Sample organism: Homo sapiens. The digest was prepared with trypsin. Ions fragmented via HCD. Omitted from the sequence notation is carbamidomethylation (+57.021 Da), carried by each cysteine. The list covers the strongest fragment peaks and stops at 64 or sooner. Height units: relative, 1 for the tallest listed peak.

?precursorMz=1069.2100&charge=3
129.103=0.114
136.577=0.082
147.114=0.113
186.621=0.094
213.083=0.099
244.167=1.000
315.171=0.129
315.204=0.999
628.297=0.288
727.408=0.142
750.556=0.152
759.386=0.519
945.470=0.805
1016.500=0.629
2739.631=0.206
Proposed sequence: ADEVAAAPEQ[Deamidated]IAADIPEVVVSLAWDESLAPK
Probability: 0.45
Next best: ADEVAAAPEQIAADIPEVVVSLAWDESLAPK via the M+1 peak - 0.15
Observed mass: 3204.608 Da
Peak labels (first sequence):
- 129.10: y1-H2O
- 147.11: y1
- 244.17: y2
- 315.20: y3
- 628.30: b7
- 759.39: y7
- 945.47: y8
- 1016.50: y9